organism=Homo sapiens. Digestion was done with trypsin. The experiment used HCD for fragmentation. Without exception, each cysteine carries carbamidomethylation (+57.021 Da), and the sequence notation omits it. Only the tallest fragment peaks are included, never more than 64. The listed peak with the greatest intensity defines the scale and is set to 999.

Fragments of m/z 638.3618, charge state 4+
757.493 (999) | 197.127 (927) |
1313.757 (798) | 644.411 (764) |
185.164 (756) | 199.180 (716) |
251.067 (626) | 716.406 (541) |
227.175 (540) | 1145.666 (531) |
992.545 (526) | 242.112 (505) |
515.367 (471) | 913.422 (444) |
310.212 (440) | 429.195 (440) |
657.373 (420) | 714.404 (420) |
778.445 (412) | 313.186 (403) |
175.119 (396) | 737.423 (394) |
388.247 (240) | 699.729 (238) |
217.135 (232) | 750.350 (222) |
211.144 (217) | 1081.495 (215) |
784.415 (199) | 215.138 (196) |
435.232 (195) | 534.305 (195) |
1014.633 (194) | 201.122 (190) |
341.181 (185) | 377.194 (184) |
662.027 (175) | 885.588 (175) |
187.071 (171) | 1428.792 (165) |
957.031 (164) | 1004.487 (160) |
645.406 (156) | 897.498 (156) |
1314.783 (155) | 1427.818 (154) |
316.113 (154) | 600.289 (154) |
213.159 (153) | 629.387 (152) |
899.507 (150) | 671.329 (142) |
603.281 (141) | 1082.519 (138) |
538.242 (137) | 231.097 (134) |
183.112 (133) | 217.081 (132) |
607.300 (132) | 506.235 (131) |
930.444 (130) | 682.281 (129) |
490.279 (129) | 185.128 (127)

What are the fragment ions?
515.37 y4; 644.41 y5; 757.49 y6; 885.59 y7; 1014.63 y8; 1145.67 y9; 1313.76 y11; 657.37 y11++; 1427.82 y12; 714.40 y12++; 778.45 y13++; 899.51 y15++; 957.03 y16++; 992.55 y17++; 662.03 y17+++; 699.73 y18+++; 737.42 y19+++; 242.11 b3; 341.18 b4; 313.19 a4; 310.21 int PVI; 316.11 int ADE; 429.20 int LADE

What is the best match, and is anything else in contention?
SGPVILADEIKNPAMEKLELVRK - 0.99

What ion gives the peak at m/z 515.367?
The ion y4 gives the peak at m/z 515.367; it corresponds to the last 4 residues (LVRK), charge 1+.

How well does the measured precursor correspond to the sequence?
The error is -2.7 ppm relative to the theoretical m/z of 638.3636.

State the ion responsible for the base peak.
m/z 757.493, ion y6, the last 6 residues (LELVRK), charge 1+.